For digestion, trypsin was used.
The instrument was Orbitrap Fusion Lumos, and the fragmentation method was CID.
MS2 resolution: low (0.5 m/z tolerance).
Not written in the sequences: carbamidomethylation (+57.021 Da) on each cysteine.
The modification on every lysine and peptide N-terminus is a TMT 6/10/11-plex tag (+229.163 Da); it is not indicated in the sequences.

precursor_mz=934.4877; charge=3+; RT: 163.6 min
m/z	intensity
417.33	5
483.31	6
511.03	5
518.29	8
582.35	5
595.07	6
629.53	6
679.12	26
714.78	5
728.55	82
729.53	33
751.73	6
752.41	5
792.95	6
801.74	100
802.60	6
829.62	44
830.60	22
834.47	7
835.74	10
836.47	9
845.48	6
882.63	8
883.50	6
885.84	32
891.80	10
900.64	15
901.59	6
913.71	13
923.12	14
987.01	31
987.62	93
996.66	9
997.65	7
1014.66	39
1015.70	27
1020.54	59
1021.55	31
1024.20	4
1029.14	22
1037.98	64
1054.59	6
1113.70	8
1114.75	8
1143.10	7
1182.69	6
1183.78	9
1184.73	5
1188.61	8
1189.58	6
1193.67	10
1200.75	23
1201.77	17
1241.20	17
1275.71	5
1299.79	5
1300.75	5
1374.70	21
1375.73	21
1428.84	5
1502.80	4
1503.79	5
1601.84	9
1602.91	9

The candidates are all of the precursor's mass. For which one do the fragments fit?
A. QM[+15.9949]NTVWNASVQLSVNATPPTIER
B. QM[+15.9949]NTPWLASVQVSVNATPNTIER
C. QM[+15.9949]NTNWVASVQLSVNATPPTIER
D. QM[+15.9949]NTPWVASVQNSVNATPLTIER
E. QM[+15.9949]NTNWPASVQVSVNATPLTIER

Answer: E, QM[+15.9949]NTNWPASVQVSVNATPLTIER. Matched b and y ions by option: 3 for A, 11 for B, 6 for C, 9 for D and 18 for E.

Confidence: 99%
Fragment annotation: 417.33 is y3; 518.29 is y4; 714.78 is y13++; 728.55 is y6; 729.53 is y6 M+1; 801.74 is b12++; 829.62 is y7; 830.60 is y7 M+1; 834.47 is b5; 882.63 is y8-H2O or y17-H2O++; 885.84 is b14-H2O++; 891.80 is y17++; 900.64 is y8; 901.59 is y8 M+1; 987.01 is b16++; 996.66 is y9-H2O; 1014.66 is y9; 1015.70 is y9 M+1; 1020.54 is b6; 1021.55 is b6 M+1; 1037.98 is b17++; 1113.70 is y10; 1188.61 is b8; 1189.58 is b8 M+1; 1200.75 is y11; 1201.77 is y11 M+1; 1275.71 is b9; 1299.79 is y12; 1374.70 is b10; 1375.73 is b10 M+1; 1502.80 is b11; 1503.79 is b11 M+1; 1601.84 is b12; 1602.91 is b12 M+1